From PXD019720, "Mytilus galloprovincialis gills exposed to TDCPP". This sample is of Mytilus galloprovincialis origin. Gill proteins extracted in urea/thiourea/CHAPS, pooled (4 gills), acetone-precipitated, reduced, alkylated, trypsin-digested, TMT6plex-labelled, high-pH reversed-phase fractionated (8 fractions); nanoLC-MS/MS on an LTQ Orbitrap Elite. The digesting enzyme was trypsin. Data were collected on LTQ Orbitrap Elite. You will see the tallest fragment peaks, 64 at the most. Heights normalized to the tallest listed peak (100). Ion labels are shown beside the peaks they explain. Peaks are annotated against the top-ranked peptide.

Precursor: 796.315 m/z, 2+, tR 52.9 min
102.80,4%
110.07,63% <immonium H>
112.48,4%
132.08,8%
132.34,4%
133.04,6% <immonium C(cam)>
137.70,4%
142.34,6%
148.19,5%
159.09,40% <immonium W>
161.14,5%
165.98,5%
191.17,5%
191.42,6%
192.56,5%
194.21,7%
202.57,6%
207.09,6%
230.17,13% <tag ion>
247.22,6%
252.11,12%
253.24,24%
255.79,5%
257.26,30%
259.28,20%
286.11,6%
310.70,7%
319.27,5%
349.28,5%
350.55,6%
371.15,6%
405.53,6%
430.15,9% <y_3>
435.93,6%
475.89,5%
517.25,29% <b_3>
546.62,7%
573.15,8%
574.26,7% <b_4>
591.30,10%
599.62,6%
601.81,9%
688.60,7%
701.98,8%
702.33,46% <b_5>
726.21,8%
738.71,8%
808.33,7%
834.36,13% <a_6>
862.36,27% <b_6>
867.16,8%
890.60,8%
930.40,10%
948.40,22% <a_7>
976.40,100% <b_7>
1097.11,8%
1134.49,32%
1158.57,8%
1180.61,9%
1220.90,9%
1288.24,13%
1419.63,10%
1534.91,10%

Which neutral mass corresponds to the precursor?
1590.615 Da, which is the difference m/z − 1.00728 multiplied by 2.

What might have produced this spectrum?
1. (+229.16)-DGN(+0.98)GQC(+57.02)NWHNC(+57.02), 95%